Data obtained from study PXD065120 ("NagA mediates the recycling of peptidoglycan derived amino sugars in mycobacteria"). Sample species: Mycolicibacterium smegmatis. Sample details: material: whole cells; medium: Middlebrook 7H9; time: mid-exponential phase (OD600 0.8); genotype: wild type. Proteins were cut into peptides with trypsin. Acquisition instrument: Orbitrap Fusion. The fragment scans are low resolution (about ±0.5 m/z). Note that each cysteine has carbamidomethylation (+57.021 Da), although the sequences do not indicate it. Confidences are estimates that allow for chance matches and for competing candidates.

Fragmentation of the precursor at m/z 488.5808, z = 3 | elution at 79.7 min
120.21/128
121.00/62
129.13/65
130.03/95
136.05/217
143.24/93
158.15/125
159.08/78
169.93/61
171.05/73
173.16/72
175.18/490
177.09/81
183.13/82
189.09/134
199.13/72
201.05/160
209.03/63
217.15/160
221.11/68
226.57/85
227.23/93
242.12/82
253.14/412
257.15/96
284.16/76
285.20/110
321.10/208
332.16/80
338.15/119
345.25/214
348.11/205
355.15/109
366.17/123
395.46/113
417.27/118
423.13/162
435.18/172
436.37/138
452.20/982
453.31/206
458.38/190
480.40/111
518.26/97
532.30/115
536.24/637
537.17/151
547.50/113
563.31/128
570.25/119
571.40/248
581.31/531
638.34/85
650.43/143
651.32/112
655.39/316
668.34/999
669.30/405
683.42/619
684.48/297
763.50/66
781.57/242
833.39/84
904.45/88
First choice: HDLLGFLSEGGYR
P(correct): 0.99
Mods: none | Formula: C66H98N18O20 | Precursor mass error: +0.1 ppm | Matched intensity: 58% | Protein: Cystathionine beta-synthase (MSMEG_5270, A0R2X8) | Location: 450-462 | Organism: Mycolicibacterium smegmatis | Neutral mass: 1462.721 Da | Order not shown by the fragments: H1-D2, L4-G5
Peaks accounted for: 175.18 = y1; 169.93 = y2++; 452.20 = y4; 581.31 = y5; 668.34 = y6; 781.57 = y7; 253.14 = b2; 366.17 = b3; 536.24 = b5; 683.42 = b6; 158.15 = y1-NH3; 563.31 = y5-H2O; 763.50 = y7-H2O; 518.26 = b5-H2O; 338.15 = y2 or a3; 120.21 = imm(F); 136.05 = imm(Y); 453.31 = y4 13C; 537.17 = b5 13C; 669.30 = y6 13C; 684.48 = b6 13C